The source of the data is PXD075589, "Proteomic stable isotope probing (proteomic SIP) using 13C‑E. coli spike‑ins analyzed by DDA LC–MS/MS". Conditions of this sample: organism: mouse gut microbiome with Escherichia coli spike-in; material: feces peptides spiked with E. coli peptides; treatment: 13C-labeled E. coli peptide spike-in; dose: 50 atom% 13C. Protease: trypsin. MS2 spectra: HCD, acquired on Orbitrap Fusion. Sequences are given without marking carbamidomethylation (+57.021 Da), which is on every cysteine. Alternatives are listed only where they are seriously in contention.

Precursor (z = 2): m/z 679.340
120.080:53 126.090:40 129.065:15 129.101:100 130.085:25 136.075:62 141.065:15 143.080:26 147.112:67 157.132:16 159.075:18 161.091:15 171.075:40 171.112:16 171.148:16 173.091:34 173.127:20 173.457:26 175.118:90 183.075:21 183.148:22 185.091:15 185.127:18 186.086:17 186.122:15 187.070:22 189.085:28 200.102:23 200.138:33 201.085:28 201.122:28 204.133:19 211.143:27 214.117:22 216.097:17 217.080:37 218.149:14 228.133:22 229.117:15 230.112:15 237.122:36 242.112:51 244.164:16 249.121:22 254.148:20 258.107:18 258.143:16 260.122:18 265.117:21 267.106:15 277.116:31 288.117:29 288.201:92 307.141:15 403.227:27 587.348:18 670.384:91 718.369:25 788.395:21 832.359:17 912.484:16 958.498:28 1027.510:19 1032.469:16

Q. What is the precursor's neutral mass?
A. Using (m/z − 1.00728) × 2, the mass is 1356.665 Da.

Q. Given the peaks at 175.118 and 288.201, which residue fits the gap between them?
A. The spacing comes out at 113.083. That corresponds to leucine or isoleucine (L/I), residue mass 113.084.

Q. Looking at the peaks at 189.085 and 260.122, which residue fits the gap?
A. That is a gap of 71.037, so it matches alanine (A) (residue mass 71.037).

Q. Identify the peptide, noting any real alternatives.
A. STAADNQPAVDIR - 0.99

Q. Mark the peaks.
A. 161.091 is a2, 171.075 is b2-H2O, 175.118 is y1, 189.085 is b2, 242.112 is b3-H2O, 258.107 is int(AAD), 260.122 is b3, 288.201 is y2, 403.227 is y3, 670.384 is y6, 912.484 is y8, 1027.510 is y9

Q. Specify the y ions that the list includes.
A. y1, y2, y3, y6, y8 and y9.

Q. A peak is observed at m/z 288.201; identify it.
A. The ion at m/z 288.201 is y2, corresponding to the last 2 residues (IR), charge 1+.

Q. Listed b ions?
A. b2 and b3.